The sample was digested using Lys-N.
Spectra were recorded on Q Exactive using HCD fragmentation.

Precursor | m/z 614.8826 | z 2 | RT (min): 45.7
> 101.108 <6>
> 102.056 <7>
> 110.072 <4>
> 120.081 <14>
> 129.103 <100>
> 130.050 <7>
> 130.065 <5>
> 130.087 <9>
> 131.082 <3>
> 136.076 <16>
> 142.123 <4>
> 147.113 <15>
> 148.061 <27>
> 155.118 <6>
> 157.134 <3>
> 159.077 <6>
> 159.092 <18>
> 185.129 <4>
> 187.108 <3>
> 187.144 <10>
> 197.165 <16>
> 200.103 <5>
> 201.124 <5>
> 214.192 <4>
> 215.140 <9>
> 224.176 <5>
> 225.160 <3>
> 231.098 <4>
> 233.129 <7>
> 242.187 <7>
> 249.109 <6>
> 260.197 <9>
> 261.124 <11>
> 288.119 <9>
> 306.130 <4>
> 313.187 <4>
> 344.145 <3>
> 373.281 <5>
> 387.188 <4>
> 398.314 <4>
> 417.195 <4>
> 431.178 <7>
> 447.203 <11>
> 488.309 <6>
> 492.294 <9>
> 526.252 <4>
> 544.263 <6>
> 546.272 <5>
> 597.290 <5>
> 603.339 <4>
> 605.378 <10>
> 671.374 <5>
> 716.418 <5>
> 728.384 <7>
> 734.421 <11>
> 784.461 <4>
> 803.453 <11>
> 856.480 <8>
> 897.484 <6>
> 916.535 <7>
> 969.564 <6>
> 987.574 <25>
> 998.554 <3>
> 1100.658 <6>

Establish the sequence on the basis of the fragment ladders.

The precursor sits at m/z 614.8826 with charge 2+, so the neutral mass is 1227.751 Da.

Starting from water plus a proton (19.018), the y series reads from the C-terminus:
y1 147.113: +128.095 = K
y2 260.197: +113.084 = L/I
y3 373.281: +113.084 = L/I
y4 488.309: +115.028 = D
y5 603.339: +115.030 = D
y6 716.418: +113.079 = L/I
y7 803.453: +87.035 = S
y8 916.535: +113.082 = L/I
y9 987.574: +71.039 = A
y10 1100.658: +113.084 = L/I
Last y ion to MH+: 128.10 = K

b ions, from the N-terminus, starting at a proton (1.007):
b2 242.187: +241.180 = a gap (could be K + L/I, in either order)
b 856.480: +614.293 = a gap of unknown composition
b 969.564: +113.084 = L/I
Remainder from the last b ion to MH+ minus water: 241.18 = a gap (could be K + L/I, in either order)

Sequence matched: KIALSLDDIIK (theoretical mass 1227.744 Da). The mass differences alone cannot distinguish L from I.

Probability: 99%
Fragment annotation:
ion	m/z
y1	147.113
y2	260.197
y3	373.281
y4	488.309
y5	603.339
y6	716.418
y7	803.453
y8	916.535
y9	987.574
y10	1100.658
b2	242.187
b8	856.480
b9	969.564
y1-H2O	129.103
y1-NH3	130.087
b2-H2O	224.176
b2-NH3	225.160
a1	101.108
a2	214.192
int. LDD	344.145
int. SLDD	431.178